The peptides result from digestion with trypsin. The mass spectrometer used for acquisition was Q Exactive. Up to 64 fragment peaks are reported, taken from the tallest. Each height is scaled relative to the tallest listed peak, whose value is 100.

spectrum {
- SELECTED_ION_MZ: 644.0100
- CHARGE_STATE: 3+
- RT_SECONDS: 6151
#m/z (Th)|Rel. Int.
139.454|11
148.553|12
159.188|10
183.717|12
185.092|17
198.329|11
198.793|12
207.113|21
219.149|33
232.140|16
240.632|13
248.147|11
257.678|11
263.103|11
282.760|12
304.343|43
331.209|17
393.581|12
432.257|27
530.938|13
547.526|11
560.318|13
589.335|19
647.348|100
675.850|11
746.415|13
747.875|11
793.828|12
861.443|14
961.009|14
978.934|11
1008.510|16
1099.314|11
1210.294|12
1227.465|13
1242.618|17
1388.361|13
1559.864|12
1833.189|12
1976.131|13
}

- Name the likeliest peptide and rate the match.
  - FVQTLVSFFDVSQTVGR | secure, 99%

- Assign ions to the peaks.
  232.14,y2+
331.21,y3+
432.26,y4+
560.32,y5+
647.35,y6+
746.42,y7+
861.44,y8+
1008.51,y9+
1242.62,y11+
589.34,b5+
219.15,a2+
263.10,int. FD

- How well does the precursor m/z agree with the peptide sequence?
  The calculated m/z equals 644.0071; accordingly, the error equals +4.4 ppm.